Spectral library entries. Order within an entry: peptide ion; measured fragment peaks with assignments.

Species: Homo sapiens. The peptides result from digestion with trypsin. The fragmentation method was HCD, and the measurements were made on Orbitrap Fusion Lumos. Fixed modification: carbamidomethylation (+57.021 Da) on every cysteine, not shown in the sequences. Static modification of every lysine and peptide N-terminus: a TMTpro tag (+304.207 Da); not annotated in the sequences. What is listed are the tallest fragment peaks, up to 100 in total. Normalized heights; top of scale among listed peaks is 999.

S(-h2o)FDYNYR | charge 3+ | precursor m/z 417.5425
112.087;17 <R-NH3 immonium>
114.102;10
115.087;15
116.071;19
119.049;40
120.081;26 <F immonium>
136.076;999 <Y immonium>
139.086;49
144.081;84
146.060;15
147.044;14
153.066;29
158.092;78 <y1-NH3+>
161.107;29
167.081;48
172.075;498
175.119;255 <y1+>
178.395;14
188.070;15
189.102;108
191.081;15
205.097;24
206.092;50
216.065;23
217.133;13
222.123;15
230.170;38
233.092;78
233.161;77
233.180;13
243.112;23
246.123;36
246.657;17
247.158;365
248.193;90
250.118;198 <internal-YN-CO>
250.200;17
251.102;75 <internal-DY-CO>
251.203;28
261.087;51
277.648;24
278.113;81 <internal-YN>
279.097;13 <internal-DY>
286.654;18
303.145;18
303.172;28
304.129;14
304.230;13
305.214;124 <intact tag>
321.155;117 <y2-NH3+>
321.183;111
321.238;15
322.241;307
326.175;69
331.140;19
335.180;201
338.182;284 <y2+>
343.693;31
348.166;30
348.256;10
356.171;11
358.139;18
362.236;20
374.236;16 <b1+>
390.177;12
401.145;12
420.241;220
435.198;166 <y3-NH3+>
437.268;17
451.320;12
452.225;513 <y3+>
463.193;84
493.309;212 <a2+>
520.302;12
521.304;249 <b2+>
538.331;14
548.300;60
564.346;20
572.300;16
581.235;11
598.261;47 <y4-NH3+>
600.295;16
615.287;360 <y4+>
625.272;23
635.328;23
636.331;469 <b3+>
695.277;75
712.303;33 <y5-H2O+>
713.289;19 <y5-NH3+>
730.314;116 <y5+>
740.298;12
771.398;14
Est. probability: 0.90

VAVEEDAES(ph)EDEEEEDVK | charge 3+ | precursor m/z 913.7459
178.395;31
199.071;40
213.086;24
217.081;32 <internal-ED-CO>
227.066;35 <internal-ED-H2O>
230.170;59
231.097;25 <internal-EE-CO>
233.180;25
241.081;149 <internal-EE-H2O>
245.076;120 <internal-ED>
259.092;113 <internal-EE>
282.108;29
296.087;27
305.214;73 <intact tag>
310.103;44
314.098;46
328.113;29
352.113;27
356.108;112 <internal-EED-H2O>
370.124;38 <internal-EEE-H2O>
371.156;22
374.119;106 <internal-EED>
376.288;46 <a1+>
388.135;40 <internal-EEE>
388.288;42
399.150;22
404.283;240 <b1+>
407.119;33
416.740;25
425.130;123
443.140;61
450.317;34
451.320;999 <y1+>
467.140;21
474.254;31
475.320;210 <b2+>
485.151;49
503.161;37 <internal-EDEE>
509.772;30
514.177;45
521.083;224
523.081;37
536.161;30
537.078;19
546.393;32 <a3+>
548.373;28
550.388;384 <y2+>
554.172;40
572.182;43
574.388;379 <b3+>
629.203;22
643.219;36
650.322;30
659.328;83
664.320;34
665.204;21
665.415;386 <y3+>
673.325;97
683.214;28
701.225;32
703.430;299 <b4+>
712.828;26
721.833;78
730.838;146
740.235;20
758.245;24
772.261;27
776.446;64 <y4-H2O+>
786.354;64
794.457;320 <y4+>
795.359;96
832.473;227 <b5+>
850.875;48
859.880;40
864.967;20
869.278;24
881.136;20
887.288;35
905.489;71 <y5-H2O+>
915.897;24
923.499;249 <y5+>
929.489;35 <b6-H2O+>
947.499;538 <b6+>
990.543;28 <a7+>
1000.527;37 <b7-H2O+>
1016.332;20
1017.534;21
1018.536;474 <b7+>
1034.531;66 <y6-H2O+>
1052.542;141 <y6+>
1145.565;19
1147.578;223 <b8+>
1163.573;39 <y7-H2O+>
1181.584;52 <y7+>
1216.599;83 <b9-H3PO4+>
1296.610;48 <y8+>
1345.642;117 <b10-H3PO4+>
1460.668;81 <b11-H3PO4+>
1589.710;57 <b12-H3PO4+>
1718.753;24 <b13-H3PO4+>
Est. probability: 0.99